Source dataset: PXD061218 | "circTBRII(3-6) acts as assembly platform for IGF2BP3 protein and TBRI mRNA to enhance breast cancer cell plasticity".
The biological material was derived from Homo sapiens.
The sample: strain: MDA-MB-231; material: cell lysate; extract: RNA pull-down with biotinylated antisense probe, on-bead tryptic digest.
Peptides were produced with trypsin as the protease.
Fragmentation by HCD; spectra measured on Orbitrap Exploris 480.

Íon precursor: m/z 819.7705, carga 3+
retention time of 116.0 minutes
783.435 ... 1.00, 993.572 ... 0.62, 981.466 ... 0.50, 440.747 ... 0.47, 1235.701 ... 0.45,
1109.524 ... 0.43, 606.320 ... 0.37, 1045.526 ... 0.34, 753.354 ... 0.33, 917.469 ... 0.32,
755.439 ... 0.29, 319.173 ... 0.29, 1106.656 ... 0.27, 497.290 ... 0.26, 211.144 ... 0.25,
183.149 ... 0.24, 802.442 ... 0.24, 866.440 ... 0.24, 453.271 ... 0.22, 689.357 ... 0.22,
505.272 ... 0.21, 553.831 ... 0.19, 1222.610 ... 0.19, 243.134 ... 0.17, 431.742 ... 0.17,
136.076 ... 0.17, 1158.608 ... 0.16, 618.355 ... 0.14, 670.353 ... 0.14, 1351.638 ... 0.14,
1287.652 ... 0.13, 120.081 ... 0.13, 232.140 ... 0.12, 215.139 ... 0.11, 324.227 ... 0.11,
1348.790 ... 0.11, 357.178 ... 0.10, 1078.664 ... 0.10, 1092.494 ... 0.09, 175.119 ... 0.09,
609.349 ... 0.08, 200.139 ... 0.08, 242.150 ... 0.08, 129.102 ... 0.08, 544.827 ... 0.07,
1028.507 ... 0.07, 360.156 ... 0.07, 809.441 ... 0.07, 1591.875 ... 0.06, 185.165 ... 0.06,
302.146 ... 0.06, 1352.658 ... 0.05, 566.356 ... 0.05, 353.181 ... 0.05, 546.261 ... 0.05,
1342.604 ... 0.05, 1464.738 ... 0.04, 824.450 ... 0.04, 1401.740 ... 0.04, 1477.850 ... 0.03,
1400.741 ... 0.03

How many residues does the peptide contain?
A total of 22 residues.

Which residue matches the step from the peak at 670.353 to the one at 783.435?
The residue matching the gap of 113.082 is leucine or isoleucine (L/I), residue mass 113.084.

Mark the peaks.
175.119 is y1 | 232.140 is y2 | 319.173 is y3 | 505.272 is y5 | 606.320 is y6 | 753.354 is y7 | 866.440 is y8 | 981.466 is y9 | 1109.524 is y10 | 1222.610 is y11 | 1464.738 is y13 | 215.139 is b2 | 670.353 is b6 | 783.435 is b7 | 440.747 is b8 2+ | 993.572 is b9 | 497.290 is b9 2+ | 1106.656 is b10 | 553.831 is b10 2+ | 1235.701 is b11 | 618.355 is b11 2+ | 1348.790 is b12 | 1591.875 is b14 | 302.146 is y3-NH3 | 689.357 is y7-CH4SO | 802.442 is y8-CH4SO | 917.469 is y9-CH4SO | 1045.526 is y10-CH4SO | 1092.494 is y10-NH3 | 546.261 is y10-H2O 2+ | 1158.608 is y11-CH4SO | 1287.652 is y12-CH4SO | 1400.741 is y13-CH4SO | 431.742 is b8-H2O 2+ | 544.827 is b10-H2O 2+ | 609.349 is b11-H2O 2+ | 755.439 is a7 | 1078.664 is a10 | 183.149 is LP-CO internal | 211.144 is LP internal | 242.150 is LQ internal | 243.134 is LE internal | 324.227 is LPL internal | 357.178 is LQD internal | 453.271 is PLLE internal | 566.356 is PLLEL internal | 1401.740 is y13-CH4SO 13C

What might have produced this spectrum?
TLRDPSLPLLELQDIM[+15.9949]TSVSGR
P(correct): 99%

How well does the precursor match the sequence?
-2.0 ppm, based on a calculated m/z of 819.7721.